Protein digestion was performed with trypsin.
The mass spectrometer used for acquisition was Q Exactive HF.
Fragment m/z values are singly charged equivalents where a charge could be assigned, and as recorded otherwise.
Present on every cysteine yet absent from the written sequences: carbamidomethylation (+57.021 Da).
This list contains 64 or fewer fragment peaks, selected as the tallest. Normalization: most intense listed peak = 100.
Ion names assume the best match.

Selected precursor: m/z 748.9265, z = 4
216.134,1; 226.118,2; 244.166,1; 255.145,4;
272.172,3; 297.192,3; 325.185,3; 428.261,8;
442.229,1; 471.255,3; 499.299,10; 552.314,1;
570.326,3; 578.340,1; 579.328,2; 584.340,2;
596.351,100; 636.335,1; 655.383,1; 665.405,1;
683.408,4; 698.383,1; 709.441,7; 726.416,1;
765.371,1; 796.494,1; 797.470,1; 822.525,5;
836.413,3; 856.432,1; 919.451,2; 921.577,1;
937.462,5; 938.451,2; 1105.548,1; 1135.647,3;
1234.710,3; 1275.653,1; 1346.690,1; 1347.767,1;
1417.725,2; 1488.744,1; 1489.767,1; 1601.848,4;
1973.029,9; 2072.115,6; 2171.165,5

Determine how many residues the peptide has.
Number of residues: 31.

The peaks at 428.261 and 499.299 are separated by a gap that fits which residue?
The match is alanine (A): gap 71.038, residue mass 71.037.

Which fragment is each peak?
- 272.172: y2 +PR
- 428.261: y4 +GV
- 499.299: y5 +A
- 596.351: y6 +P
- 709.441: y7 +I
- 822.525: y8 +L
- 921.577: y9 +V
- 216.134: b2 +SK
- 636.335: b6
- 765.371: b7 +E
- 836.413: b8 +A
- 937.462: b9 +T
- 1105.548: b11 +PA
- 1275.653: b13 +GL
- 1346.690: b14 +A
- 1417.725: b15 +A
- 1601.848: b17 +AL
- 1973.029: b21
- 2072.115: b22 +V
- 2171.165: b23 +V
- 255.145: y2-NH3
- 579.328: y6-NH3
- 297.192: b3-H2O
- 919.451: b9-H2O
- 226.118: int. PAG
- 325.185: int. PAGV

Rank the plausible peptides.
{"SKVTGYEATPAGLAAALKGADVVLIPAGVPR": "99%"}

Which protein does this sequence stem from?
Malate dehydrogenase (BJF96_g5591, A0A2J8CJ05), residues 69 to 99.

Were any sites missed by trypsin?
Cleavage was missed after K2 and K18, for a total of 2.

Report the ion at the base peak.
For m/z 596.351, the assignment is y6: the last 6 residues (PAGVPR), charge 1+.